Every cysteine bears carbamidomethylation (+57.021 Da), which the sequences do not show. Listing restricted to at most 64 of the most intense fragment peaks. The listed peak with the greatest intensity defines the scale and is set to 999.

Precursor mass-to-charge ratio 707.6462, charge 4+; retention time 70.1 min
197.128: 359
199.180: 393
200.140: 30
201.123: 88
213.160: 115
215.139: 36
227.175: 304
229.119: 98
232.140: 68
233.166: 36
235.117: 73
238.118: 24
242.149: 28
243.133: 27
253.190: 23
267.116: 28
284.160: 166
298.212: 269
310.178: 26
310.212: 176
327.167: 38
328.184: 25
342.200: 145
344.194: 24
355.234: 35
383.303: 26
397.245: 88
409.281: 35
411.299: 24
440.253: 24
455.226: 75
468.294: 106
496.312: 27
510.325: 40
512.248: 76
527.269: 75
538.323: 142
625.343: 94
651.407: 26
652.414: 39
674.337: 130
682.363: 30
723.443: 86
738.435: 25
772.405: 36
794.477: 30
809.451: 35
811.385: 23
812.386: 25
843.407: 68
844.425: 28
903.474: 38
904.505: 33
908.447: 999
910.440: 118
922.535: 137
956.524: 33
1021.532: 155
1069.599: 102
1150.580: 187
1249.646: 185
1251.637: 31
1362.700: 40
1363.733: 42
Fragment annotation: y_2+ +GR (232.140) | y_5+ +ASH (527.269) | y_6+ +F (674.337) | y_7+ +H (811.385) | y_8+ +P (908.447) | y_9+ +I (1021.532) | y_10+ +E (1150.580) | y_11+ +V (1249.646) | b_2+ +II (227.175) | b_3+ +A (298.212) | b_4+ +L (411.299) | b_8+ (723.443) | b_9+ +A (794.477) | b_10+ +Q (922.535) | b_11+ +F (1069.599) | a_2+ (199.180) | a_4+ (383.303) | internal-PV (197.128) | internal-LS (201.123) | internal-VI (213.160) | internal-EI-CO (215.139) | internal-VE (229.119) | internal-PH (235.117) | internal-ALG (242.149) | internal-EI (243.133) | internal-SPV (284.160) | internal-PVI (310.212) | internal-PTGA (327.167) | internal-IVE (342.200) | internal-IALG (355.234) | internal-LSPV (397.245) | internal-PVIV (409.281) | internal-PTGAQ (455.226) | internal-PVIVE (538.323) | internal-PVIVEI (651.407)
Proposed sequence: IIALGPTGAQFLSPVIVEIPHFASHGR
Estimated confidence: confident, 99%
Modified residues: none
Theoretical neutral mass: 2826.5545 Da
Share of listed intensity explained: 80%
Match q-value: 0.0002
Protein: Ankyrin-1 (ANK1, P16157)
Location: 975-1001
Order taken from the database: G5-G8, L12-I16, A23-H25, G26-R27

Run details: The biological material was derived from Homo sapiens. Recorded for this sample: material: left anterior descending coronary artery, proximal segment. The proteins had been digested by trypsin. Spectra were recorded on Q Exactive HF using HCD fragmentation.